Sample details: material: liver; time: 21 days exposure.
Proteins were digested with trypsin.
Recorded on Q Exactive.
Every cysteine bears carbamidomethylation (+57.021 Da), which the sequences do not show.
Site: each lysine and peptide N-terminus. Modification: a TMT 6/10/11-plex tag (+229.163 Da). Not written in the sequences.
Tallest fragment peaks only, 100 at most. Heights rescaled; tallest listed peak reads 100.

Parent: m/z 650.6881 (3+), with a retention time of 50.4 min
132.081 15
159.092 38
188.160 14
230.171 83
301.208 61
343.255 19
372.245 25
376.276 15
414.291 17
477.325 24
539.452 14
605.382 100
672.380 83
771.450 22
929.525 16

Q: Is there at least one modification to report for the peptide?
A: No modification to report.

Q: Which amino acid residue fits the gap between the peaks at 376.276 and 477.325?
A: The match is threonine (T): gap 101.049, residue mass 101.048.

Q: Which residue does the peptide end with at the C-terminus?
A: K (lysine).

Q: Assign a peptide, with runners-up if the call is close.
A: {"LAEEVGTETWGATK": 0.99}

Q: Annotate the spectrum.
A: 159.092 imm(W), 230.171 intact tag, 343.255 b1, 376.276 y1, 414.291 b2, 477.325 y2, 605.382 y4, 672.380 b4, 771.450 b5, 929.525 b7

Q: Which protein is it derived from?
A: Calreticulin (calr, F1Q8W8), residues 339 to 352; the same sequence is also encoded elsewhere (other genes: 1).

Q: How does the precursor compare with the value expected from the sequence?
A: With a calculated m/z of 650.6910, the error comes to -4.4 ppm.